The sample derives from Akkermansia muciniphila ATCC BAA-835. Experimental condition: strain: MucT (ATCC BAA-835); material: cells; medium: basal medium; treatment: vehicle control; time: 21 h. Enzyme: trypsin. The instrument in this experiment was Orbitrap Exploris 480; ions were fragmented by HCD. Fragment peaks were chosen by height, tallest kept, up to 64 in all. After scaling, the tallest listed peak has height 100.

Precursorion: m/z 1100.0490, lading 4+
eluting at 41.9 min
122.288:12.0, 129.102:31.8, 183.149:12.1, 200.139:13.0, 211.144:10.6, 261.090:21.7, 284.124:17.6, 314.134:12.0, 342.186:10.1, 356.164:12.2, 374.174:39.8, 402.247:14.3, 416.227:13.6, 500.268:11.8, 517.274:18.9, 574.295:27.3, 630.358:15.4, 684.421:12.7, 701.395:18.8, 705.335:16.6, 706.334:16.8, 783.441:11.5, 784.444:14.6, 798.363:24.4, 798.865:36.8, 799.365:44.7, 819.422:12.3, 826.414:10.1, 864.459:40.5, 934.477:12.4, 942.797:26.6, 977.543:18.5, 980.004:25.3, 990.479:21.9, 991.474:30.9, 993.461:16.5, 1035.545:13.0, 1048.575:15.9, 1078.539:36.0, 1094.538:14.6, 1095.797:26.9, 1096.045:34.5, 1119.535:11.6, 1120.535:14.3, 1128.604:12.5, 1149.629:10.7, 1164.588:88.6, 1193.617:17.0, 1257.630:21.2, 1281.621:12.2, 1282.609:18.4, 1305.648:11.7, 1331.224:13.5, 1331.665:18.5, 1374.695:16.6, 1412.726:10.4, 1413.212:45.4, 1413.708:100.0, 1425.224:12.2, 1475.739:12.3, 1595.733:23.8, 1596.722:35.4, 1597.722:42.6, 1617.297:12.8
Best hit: LLRFESTSTEPGETTSFEEYLTRMKEGQTAIYALTGPSR
Confidence: strong
Modified residues: none; Formula: C192H302N50O66S; Precursor mass error: +3.1 ppm; Matched intensity: 32%; Bond coverage: 15 of 38; Organism: Akkermansia muciniphila; Measured neutral mass: 4396.167 Da
Peak annotations: 284.124 = int(EPG); 416.227 = y4; 517.274 = y5; 630.358 = y6; 701.395 = y7; 864.459 = y8; 977.543 = y9; 1035.545 = b9; 1048.575 = y10; 1078.539 = y29+++; 1095.797 = precursor-NH3++++; 1096.045 = precursor-NH3++++ iso1; 1128.604 = y20++; 1149.629 = y11; 1164.588 = b10; 1257.630 = y22++; 1374.695 = y24++; 1425.224 = y25++; 1475.739 = y26++; 1617.297 = y29++